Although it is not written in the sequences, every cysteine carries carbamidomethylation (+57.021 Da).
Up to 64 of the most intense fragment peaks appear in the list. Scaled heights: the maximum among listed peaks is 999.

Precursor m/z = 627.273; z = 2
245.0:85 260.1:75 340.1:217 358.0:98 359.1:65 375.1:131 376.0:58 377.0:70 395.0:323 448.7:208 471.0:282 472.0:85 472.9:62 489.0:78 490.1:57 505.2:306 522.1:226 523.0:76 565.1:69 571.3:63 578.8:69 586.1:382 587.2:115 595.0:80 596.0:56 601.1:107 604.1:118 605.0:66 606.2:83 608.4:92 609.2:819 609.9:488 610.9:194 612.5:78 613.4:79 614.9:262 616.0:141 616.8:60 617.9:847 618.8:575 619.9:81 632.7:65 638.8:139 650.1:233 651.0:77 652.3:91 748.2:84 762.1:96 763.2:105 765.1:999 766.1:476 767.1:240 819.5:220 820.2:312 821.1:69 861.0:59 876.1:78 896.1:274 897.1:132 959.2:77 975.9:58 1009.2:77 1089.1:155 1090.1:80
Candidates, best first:
- EDLMDQM[Oxidation]DLK (secure, 99%)
Mods: oxidation on M7; Calculated monoisotopic mass: 1252.5315 Da; Cleavages seen: 7 of 9; Observed mass: 1252.531 Da; Order taken from the database: E1-D2, L9-K10
Ion assignments: {"y6": 765.1, "parent-H2O^2": 617.9, "y6 13C": 766.1, "b5-H2O": 586.1, "y8^2": 505.2, "b4-H2O": 471.0, "y7": 896.1, "y5": 650.1, "y4": 522.1, "b3-H2O": 340.1, "y7^2": 448.7, "y7 13C": 897.1, "y3": 375.1, "b5": 604.1, "b5-H2O 13C": 587.2, "b3": 358.0, "b4-H2O 13C": 472.0, "b2": 245.0, "y6-NH3": 748.2, "b4": 489.0, "y5 13C": 651.0, "y8": 1009.2, "y4 13C": 523.0, "y2": 260.1, "b7-H2O": 861.0}

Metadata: Proteolysis was carried out with trypsin. MS/MS fragmentation: CID. Fragment m/z values are accurate only to about 0.5.